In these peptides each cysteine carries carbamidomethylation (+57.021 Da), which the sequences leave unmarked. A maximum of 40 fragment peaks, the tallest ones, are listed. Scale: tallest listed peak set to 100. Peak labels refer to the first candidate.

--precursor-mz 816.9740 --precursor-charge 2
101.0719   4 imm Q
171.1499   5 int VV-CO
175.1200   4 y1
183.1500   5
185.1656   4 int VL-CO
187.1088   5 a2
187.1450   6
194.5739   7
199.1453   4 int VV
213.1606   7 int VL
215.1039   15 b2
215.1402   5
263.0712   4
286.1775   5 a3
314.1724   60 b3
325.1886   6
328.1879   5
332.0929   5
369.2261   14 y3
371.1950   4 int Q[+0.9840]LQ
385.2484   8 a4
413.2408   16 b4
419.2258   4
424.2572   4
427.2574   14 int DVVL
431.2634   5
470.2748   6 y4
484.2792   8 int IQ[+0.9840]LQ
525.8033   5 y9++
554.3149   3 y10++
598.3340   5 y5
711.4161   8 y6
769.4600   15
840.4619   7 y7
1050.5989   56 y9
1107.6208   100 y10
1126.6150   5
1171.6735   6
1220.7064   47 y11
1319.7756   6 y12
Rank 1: VDVVLGPIQ[+0.9840]LQTPPR
Estimated confidence: near certain
Mods: deamidation on Q9 | Mass error: +5.4 ppm | Matched intensity: 83% | Cleavages seen: 11 of 14 | Order not shown by the fragments: V1-D2, P7-I8

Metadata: Species sampled: Homo sapiens. Sample conditions: material: saliva; clinical group: healthy; fraction: 7. The sample was digested using trypsin. How were the ions fragmented? By HCD.